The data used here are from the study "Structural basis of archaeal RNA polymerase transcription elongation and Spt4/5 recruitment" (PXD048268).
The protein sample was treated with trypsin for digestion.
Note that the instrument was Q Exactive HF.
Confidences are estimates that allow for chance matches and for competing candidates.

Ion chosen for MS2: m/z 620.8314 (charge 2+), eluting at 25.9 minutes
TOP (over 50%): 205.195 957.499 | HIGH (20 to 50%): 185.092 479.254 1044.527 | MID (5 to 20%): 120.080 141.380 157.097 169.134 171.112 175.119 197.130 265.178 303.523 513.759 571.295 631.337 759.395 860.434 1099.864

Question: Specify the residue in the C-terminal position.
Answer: The residue is arginine (R).

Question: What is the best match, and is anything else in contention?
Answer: VPSPTQEDVLR - 0.99

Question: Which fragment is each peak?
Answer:
- 157.097: internal-PS-CO
- 169.134: a2
- 175.119: y1
- 185.092: internal-PS
- 197.130: b2
- 479.254: y8(2+)
- 513.759: y9-H2O(2+)
- 571.295: y10(2+)
- 631.337: y5
- 759.395: y6
- 860.434: y7
- 957.499: y8
- 1044.527: y9

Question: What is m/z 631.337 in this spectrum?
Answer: Ion: y5. m/z: 631.337. Corresponds to the last 5 residues (EDVLR), charge 1+.

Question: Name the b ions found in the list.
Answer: b2.

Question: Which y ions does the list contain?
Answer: y1, y5, y6, y7, y8, y9 and y10.